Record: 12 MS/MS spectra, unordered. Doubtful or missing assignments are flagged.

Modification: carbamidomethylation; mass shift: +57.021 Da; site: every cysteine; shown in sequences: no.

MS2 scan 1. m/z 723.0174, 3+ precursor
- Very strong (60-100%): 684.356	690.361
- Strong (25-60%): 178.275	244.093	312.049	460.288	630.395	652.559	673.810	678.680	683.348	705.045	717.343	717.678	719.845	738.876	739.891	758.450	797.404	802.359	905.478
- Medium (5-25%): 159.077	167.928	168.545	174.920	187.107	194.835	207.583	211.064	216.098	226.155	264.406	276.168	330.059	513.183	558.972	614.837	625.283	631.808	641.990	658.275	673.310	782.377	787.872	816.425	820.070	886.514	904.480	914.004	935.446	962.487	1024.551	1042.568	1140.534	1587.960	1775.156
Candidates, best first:
#1 NEDSKDLPKSS[+79.9663]QQAVAITR (prob. 0.60)
#2 NEDSKDLPKS[+79.9663]SQQAVAITR (prob. 0.40)
Ion assignments, taking the likeliest candidate:
a2	216.098
b2	244.093
y2	276.168
y4	460.288
y6	630.395
y17^3	641.990
y12^2	683.348
prec-98^3	690.361
prec-17^3	717.343
prec-17^3 isotope	717.678
y13^2	739.891
y7	758.450
y14^2	797.404
b7	802.359
y8	886.514
y17^2	962.487
y10-98	1042.568
y10	1140.534

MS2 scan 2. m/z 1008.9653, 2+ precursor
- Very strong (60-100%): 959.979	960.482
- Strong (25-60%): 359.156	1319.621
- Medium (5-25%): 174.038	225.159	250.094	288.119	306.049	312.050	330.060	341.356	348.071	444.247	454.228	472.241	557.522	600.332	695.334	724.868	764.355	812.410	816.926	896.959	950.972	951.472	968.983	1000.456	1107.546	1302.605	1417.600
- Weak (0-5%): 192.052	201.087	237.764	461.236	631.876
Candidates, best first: no reliable match

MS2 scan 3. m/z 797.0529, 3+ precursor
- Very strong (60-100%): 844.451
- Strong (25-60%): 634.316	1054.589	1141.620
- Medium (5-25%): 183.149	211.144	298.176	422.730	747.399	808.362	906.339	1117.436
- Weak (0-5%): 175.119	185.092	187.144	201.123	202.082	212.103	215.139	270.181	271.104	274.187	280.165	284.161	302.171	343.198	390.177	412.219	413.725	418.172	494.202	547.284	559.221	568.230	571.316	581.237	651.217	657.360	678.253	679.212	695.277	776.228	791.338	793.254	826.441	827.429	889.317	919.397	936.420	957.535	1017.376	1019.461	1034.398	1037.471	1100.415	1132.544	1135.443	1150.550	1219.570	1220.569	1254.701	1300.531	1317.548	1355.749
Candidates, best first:
#1 SNS[+79.9663]FYNLQTISPIPISGSEVR (prob. 0.85)
#2 S[+79.9663]NSFYNLQTISPIPISGSEVR (prob. 0.15)
Ion assignments, taking the likeliest candidate:
y1	175.119
int PI-28	183.149
int SP	185.092
int TI-28	187.144
int IS	201.123
b2	202.082
int PI	211.144
int TI	215.139
b3-98	271.104
y2	274.187
int ISP-18	280.165
int TIS-18	284.161
int ISP	298.176
int TIS	302.171
int LQT	343.198
y8-18^2	413.725
b4-98	418.172
y8^2	422.730
y5	547.284
y11^2	571.316
b5-98	581.237
y6	634.316
a5	651.217
b5	679.212
b6-98	695.277
y7	747.399
b6-17	776.228
b6	793.254
b7-98	808.362
y8-18	826.441
y8-17	827.429
y8	844.451
b7-17	889.317
b7	906.339
b8-98	936.420
y9	957.535
b8-17	1017.376
b8	1034.398
b9-98	1037.471
y10	1054.589
b9-18	1117.436
b9	1135.443
y11	1141.620
b10-98	1150.550
y12	1254.701
b11-18	1317.548
y13	1355.749

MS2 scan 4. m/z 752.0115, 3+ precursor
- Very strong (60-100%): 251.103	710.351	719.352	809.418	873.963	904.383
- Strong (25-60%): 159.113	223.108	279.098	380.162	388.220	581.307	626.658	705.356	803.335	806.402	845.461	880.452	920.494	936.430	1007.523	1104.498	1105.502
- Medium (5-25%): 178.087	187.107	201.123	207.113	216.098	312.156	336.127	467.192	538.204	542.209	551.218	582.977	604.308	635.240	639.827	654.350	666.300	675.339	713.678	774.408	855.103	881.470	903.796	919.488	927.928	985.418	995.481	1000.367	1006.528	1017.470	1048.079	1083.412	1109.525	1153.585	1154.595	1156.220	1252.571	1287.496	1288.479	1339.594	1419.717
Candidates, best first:
#1 DYMGAAKS[+79.9663]KLNDAVEYVSGR (prob. 0.99)
Ion assignments:
a2	251.103
b2	279.098
b5	538.204
y5	581.307
y6	710.351
y19^3	713.678
prec-98^3	719.352
y14-98^2	774.408
y7	809.418
y16-98^2	845.461
y17-98^2	873.963
y8	880.452
y9	995.481
y10	1109.525
y13-98	1419.717

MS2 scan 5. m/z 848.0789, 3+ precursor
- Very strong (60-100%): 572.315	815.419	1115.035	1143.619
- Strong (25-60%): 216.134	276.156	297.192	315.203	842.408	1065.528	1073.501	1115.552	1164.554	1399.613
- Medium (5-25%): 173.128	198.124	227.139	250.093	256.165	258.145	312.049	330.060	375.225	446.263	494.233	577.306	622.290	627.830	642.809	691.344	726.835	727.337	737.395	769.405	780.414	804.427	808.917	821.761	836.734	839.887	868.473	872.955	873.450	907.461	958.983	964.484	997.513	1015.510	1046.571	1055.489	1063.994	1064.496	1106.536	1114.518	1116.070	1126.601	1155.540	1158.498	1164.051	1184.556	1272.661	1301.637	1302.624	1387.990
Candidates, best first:
#1 SKVTTNS[+79.9663]QGSSLEPNKLNMAVEK (prob. 0.95)
Ion assignments:
b2-18	198.124
b2	216.134
y2-18	258.145
y2	276.156
b3-18	297.192
b3	315.203
y3	375.225
y4	446.263
y10^2	572.315
y5	577.306
y11-18^2	627.830
y6	691.344
y14^2	780.414
y7	804.427
y15^2	808.917
prec-98^3	815.419
prec-17^3	842.408
y16^2	872.955
y16^2 isotope	873.450
y17-98^2	907.461
y18-98^2	964.484
y9	1046.571
y19-17^2	1055.489
y19^2	1063.994
y19^2 isotope	1064.496
y20-98^2	1065.528
y20^2	1114.518
y10-17	1126.601
y10	1143.619
y21-17^2	1155.540
y21^2	1164.051
y21^2 isotope	1164.554
y11	1272.661
b13-98	1301.637
b13-98 isotope	1302.624
b13	1399.613

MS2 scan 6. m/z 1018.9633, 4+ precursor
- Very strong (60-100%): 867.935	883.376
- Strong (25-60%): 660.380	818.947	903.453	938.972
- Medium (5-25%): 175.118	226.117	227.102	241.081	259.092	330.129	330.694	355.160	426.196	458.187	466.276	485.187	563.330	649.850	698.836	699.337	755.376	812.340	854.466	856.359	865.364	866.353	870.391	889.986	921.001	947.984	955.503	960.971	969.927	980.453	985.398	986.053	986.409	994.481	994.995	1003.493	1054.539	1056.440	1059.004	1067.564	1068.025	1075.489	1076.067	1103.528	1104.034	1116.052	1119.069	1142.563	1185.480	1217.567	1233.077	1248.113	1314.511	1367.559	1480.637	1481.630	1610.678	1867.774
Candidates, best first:
#1 QEEAPEQAPEEEIEEEAEEAAPQLPSRSS[+79.9663]AAPPPPPR (prob. 0.45)
#2 QEEAPEQAPEEEIEEEAEEAAPQLPSRS[+79.9663]SAAPPPPPR (prob. 0.30)
#3 QEEAPEQAPEEEIEEEAEEAAPQLPS[+79.9663]RSSAAPPPPPR (prob. 0.20)
Ion assignments, taking the likeliest candidate:
y1	175.118
int PQ	226.117
int PE	227.102
b2-17	241.081
int EE	259.092
int EEA	330.129
y6^2	330.694
int PEQ	355.160
int APEQ	426.196
b4	458.187
y4	466.276
int PEEE	485.187
y5	563.330
y13-98^2	649.850
y6	660.380
y13^2	698.836
y13^2 isotope	699.337
y14^2	755.376
b7	812.340
y16-98^2	818.947
y17-98^2	854.466
b8-18	865.364
b8-17	866.353
y16^2	867.935
b8	883.376
y18-98^2	889.986
y17^2	903.453
y18^2	938.972
y19^2	1003.493
y21-98^2	1054.539
y20-18^2	1059.004
y21^2	1103.528
y21^2 isotope	1104.034
y22-98^2	1119.069
y24-98^2	1248.113
b12	1367.559
b13	1480.637
b13 isotope	1481.630
b16	1867.774

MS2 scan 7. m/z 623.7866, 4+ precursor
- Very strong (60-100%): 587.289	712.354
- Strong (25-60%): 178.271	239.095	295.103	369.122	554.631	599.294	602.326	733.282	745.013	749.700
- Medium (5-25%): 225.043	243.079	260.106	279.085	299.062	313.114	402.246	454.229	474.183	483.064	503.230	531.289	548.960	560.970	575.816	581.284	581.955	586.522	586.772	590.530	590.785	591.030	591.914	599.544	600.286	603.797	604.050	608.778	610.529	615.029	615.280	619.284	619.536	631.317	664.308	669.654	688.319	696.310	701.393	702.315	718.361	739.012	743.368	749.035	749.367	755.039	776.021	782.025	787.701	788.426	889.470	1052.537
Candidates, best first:
#1 MQKDDDIRDRS[+79.9663]YTSVAELNR (prob. 0.90)
Ion assignments:
b2-17	243.079
b2	260.106
y3	402.246
int KDDD	474.183
b4	503.230
y4	531.289
y14^3	587.289
y19^4	591.030
prec-98^4	599.294
prec-98^4 isotope	599.544
y5	602.326
prec-18^4	619.284
prec-17^4	619.536
y11^2	688.319
y6	701.393
y17^3	702.315
b6	733.282
y18^3	745.013
y19^3	787.701
y7	788.426
y8	889.470
y9	1052.537

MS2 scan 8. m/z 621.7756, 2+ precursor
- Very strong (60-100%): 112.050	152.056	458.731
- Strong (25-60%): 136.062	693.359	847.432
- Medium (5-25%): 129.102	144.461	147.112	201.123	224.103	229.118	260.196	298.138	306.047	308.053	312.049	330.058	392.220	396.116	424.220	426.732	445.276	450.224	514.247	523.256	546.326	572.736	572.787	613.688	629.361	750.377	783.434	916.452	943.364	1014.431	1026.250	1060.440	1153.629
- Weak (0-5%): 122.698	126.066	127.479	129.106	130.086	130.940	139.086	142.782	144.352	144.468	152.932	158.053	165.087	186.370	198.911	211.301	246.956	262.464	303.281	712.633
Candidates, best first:
#1 VES[+79.9663]PGM[+15.9949]TGQIK (prob. 0.99)
Ion assignments:
y1-18	129.102
y1-17	130.086
y1	147.112
a2	201.123
b2	229.118
y2	260.196
b3-98	298.138
y8-64^2	392.220
b3	396.116
y8^2	424.220
y4	445.276
y9-98^2	458.731
y10-98^2	523.256
y5	546.326
prec-98^2	572.787
y6-64	629.361
y6	693.359
y7	750.377
y8-64	783.434
y8	847.432
y9-98	916.452
y9	1014.431

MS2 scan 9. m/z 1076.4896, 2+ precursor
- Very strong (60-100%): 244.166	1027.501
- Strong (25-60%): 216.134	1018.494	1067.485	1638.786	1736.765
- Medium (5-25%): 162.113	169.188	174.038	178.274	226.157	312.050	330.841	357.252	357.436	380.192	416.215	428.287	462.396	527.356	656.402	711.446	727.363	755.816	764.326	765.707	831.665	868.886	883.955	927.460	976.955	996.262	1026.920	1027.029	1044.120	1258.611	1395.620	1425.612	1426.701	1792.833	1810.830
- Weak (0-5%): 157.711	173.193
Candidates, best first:
#1 EASKPDVS[+79.9663]DEQTEEVALPK (prob. 0.90)
#2 EASKPDVSDEQT[+79.9663]EEVALPK (prob. 0.05)
Ion assignments, taking the likeliest candidate:
int SK	216.134
y2-18	226.157
y2	244.166
y3	357.252
b4	416.215
y4	428.287
y5	527.356
y6	656.402
b7	727.363
b14-98^2	764.326
y15^2	868.886
y17-98^2	927.460
prec-98^2	1027.501
prec-18^2	1067.485
y11	1258.611
y12	1425.612
y13-98	1426.701
y15-98	1638.786
y15	1736.765
b17-98	1810.830

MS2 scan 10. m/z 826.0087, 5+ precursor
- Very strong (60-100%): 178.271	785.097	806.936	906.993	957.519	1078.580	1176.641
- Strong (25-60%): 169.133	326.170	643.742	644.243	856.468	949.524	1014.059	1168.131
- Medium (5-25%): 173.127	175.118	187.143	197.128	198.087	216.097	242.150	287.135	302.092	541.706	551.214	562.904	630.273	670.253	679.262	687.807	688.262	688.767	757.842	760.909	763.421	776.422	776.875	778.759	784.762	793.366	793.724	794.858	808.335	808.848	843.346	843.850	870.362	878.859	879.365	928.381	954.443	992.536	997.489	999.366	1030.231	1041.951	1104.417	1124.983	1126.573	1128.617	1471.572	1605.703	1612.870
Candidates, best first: no confident match

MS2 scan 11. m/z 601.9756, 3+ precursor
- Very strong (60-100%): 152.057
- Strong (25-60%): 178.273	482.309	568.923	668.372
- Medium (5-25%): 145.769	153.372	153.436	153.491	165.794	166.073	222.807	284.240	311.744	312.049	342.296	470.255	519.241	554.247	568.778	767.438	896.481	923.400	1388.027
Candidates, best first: unidentified

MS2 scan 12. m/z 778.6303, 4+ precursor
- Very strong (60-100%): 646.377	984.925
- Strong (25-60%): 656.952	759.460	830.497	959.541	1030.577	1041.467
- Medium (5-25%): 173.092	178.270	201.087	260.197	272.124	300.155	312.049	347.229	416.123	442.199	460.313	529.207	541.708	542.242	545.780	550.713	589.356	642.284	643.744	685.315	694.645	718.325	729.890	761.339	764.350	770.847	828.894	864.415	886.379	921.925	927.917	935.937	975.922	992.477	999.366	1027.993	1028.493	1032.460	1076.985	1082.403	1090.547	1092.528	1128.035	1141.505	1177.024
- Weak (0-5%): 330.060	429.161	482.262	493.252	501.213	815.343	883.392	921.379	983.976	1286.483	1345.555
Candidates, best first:
#1 KSKS[+79.9663]VSADAEAEKEPTDDIAEALGELSLK (prob. 0.35)
#2 KS[+79.9663]KSVSADAEAEKEPTDDIAEALGELSLK (prob. 0.35)
#3 KSKSVS[+79.9663]ADAEAEKEPTDDIAEALGELSLK (prob. 0.30)
Ion assignments, taking the likeliest candidate:
int AE-28	173.092
int AE	201.087
y2	260.197
int AEA	272.124
int DIA	300.155
y3	347.229
int PTDD	429.161
b8^2	442.199
y4	460.313
b10-98^2	493.252
b10^2	542.242
y5	589.356
b12^2	642.284
y6	646.377
b18^3	656.952
b19^3	694.645
b20^3	718.325
y7	759.460
b21^3	761.339
b14^2	770.847
y8	830.497
b8	883.392
b18-98^2	935.937
y9	959.541
b18-18^2	975.922
b18^2	984.925
b19-98^2	992.477
b20-98^2	1027.993
b20-98^2 isotope	1028.493
y10	1030.577
b19-18^2	1032.460
b19^2	1041.467
b20^2	1076.985
b21-98^2	1092.528
b22-98^2	1128.035
b21^2	1141.505
b22^2	1177.024

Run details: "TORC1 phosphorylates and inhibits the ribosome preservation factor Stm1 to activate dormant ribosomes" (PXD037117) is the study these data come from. The study's record names Saccharomyces cerevisiae and Homo sapiens. Recorded on Orbitrap Fusion Lumos.